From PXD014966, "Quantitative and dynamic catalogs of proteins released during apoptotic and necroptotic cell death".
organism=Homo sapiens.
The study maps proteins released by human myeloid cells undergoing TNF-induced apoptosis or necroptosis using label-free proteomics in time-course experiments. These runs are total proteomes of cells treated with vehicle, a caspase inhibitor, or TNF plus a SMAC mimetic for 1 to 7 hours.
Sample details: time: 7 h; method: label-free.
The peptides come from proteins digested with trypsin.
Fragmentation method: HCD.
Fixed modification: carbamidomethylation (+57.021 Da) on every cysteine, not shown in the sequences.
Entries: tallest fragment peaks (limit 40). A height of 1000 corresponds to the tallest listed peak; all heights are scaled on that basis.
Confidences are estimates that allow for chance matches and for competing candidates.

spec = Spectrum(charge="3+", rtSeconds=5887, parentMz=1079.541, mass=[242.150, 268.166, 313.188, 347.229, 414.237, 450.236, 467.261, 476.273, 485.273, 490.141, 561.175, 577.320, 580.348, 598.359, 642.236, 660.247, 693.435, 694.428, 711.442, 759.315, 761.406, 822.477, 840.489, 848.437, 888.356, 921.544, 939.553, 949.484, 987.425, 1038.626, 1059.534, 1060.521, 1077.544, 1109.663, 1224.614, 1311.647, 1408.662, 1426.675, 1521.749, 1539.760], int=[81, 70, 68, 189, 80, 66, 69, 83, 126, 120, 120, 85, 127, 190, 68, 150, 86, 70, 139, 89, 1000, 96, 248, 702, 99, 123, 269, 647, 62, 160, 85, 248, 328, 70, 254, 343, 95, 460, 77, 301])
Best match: ATLQALLEVVASDDGDVLDSFQTSPSTESLK 99%
Modified residues: none
Elemental formula: C139H226N34O54
Matched intensity: 89%
Cleavages seen: 19 of 30
Organism: Homo sapiens
Residues whose order the peaks leave open: A1-Q4, S12-V17, P25-S26, S29-K31
Identified fragments: 761.406 y7, 848.437 y8, 949.484 y9, 1426.675 y13, 1311.647 y12, 1077.544 y10, 1539.760 y14, 939.553 b9, 1224.614 y11, 1060.521 y10-NH3, 840.489 b8, 598.359 b6, 347.229 y3, 1038.626 b10, 711.442 b7, 580.348 b6-H2O, 485.273 b5, 921.544 b9-H2O, 822.477 b8-H2O, 1408.662 y13-H2O, 693.435 b7-H2O, 1059.534 y10-H2O, 577.320 y5, 476.273 y4, 242.150 int LQ, 414.237 b4, 1521.749 y14-H2O, 1109.663 b11, 268.166 b3-H2O, 467.261 b5-H2O, 313.188 int LQA